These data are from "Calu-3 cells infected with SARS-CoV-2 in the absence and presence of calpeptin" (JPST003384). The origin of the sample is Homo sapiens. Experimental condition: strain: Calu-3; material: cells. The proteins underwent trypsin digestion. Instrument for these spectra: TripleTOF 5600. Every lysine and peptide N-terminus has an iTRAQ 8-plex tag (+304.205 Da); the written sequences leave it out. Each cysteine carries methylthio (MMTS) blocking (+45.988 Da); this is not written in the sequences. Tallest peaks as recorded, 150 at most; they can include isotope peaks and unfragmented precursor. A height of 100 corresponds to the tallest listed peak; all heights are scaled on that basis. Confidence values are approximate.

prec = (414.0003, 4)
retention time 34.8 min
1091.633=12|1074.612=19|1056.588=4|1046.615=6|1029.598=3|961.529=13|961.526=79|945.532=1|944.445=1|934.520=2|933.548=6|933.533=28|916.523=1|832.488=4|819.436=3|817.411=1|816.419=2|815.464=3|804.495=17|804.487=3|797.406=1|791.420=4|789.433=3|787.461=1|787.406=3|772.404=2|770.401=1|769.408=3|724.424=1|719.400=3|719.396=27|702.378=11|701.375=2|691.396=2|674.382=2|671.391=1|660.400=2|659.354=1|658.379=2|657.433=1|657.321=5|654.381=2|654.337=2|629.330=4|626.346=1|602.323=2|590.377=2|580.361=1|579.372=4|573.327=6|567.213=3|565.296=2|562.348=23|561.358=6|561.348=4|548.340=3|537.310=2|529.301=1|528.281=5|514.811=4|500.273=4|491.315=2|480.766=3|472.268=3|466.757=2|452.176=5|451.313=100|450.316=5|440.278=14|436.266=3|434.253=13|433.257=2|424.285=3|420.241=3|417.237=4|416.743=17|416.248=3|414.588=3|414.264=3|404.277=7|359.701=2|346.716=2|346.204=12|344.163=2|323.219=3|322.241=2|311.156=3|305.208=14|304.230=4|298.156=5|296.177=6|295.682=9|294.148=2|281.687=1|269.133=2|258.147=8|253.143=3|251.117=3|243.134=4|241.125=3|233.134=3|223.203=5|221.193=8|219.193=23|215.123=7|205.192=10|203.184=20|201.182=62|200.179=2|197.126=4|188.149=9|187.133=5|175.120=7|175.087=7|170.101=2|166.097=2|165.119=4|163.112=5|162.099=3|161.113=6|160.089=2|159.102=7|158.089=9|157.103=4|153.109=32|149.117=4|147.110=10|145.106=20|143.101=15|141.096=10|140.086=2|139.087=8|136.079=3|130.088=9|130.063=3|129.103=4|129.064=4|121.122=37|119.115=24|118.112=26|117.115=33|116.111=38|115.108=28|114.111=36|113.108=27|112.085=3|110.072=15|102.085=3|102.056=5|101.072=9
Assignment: ERELELQK
Probability: 99%
Mods: only the fixed ones; Share of listed intensity explained: 48%; Backbone bonds with an ion: 7 of 7; Protein match: Spectrin alpha chain, non-erythrocytic 1 (SPTAN1, Q13813); Protein positions: 2188-2195; Observed mass: 1651.972 Da
Fragment assignments: 101.072 = imm(Q), 102.056 = imm(E), 113.108 = reporter ion, 114.111 = reporter ion, 115.108 = reporter ion, 116.111 = reporter ion, 117.115 = reporter ion, 118.112 = reporter ion, 119.115 = reporter ion, 121.122 = reporter ion, 295.682 = b2^2, 416.743 = b4^2, 434.253 = b1, 451.313 = y1, 472.268 = b5-H2O^2, 528.281 = int. RELE, 529.301 = b6-NH3^2, 562.348 = y2-NH3, 573.327 = b2-NH3, 579.372 = y2, 691.396 = a3, 701.375 = b3-H2O, 702.378 = b3-NH3, 719.400 = b3, 804.487 = y4-NH3, 815.464 = b4-NH3, 832.488 = b4, 933.533 = a5, 961.526 = b5, 1046.615 = y6-NH3, 1056.588 = b6-H2O, 1074.612 = b6